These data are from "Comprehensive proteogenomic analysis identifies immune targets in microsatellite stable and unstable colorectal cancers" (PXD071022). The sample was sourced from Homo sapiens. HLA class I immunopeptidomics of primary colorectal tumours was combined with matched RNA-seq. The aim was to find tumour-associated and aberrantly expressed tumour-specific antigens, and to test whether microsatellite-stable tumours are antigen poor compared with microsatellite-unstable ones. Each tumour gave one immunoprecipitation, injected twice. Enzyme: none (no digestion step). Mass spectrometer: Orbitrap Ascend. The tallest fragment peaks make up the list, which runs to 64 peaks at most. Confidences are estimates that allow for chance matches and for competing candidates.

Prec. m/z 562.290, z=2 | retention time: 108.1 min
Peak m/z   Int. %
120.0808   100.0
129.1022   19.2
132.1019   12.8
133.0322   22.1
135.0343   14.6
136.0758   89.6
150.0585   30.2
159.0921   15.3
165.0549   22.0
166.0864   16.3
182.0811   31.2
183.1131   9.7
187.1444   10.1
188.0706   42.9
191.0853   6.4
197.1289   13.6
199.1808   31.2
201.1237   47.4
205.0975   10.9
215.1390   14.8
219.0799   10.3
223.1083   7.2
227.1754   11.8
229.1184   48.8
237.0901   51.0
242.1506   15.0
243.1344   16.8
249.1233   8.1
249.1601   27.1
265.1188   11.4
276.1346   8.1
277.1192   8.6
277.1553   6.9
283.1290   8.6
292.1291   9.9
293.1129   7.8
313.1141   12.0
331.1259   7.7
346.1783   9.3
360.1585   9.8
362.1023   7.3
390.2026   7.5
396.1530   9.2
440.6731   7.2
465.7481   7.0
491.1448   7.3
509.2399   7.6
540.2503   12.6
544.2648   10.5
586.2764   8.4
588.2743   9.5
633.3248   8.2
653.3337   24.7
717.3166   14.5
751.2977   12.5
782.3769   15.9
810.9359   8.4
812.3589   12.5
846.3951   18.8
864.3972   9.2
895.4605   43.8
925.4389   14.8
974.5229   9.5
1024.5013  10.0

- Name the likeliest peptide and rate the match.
  VELELKDFM (very strong)

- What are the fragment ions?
  120.08 = immonium F, 229.12 = b2, 201.12 = a2, 895.46 = y7, 150.06 = y1, 653.33 = y5, 782.38 = y6, 540.25 = y4, 1024.50 = y8, 974.52 = b8